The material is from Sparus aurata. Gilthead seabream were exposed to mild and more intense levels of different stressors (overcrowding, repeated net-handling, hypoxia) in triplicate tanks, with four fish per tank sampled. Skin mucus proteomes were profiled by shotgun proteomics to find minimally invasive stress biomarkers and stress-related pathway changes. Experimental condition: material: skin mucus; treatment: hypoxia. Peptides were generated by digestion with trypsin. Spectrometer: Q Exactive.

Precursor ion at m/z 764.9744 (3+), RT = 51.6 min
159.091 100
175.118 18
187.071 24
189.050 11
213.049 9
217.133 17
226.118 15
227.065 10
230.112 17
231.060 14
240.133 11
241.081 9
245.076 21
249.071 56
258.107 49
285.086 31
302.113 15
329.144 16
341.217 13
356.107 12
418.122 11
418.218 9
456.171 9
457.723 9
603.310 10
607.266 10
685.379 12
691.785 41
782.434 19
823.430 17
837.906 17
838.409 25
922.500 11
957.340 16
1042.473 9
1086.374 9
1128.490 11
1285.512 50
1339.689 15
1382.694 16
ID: ADAASTQKPGDGEGAEEDEWDD, low
Precursor neutral mass: 2291.901 Da
Explained peaks:
249.07: y2
187.07: b2
258.11: b3
329.14: b4
1042.47: b11
231.06: y2-H2O
230.11: a3
456.17: internal-PGDGE
159.09: imm W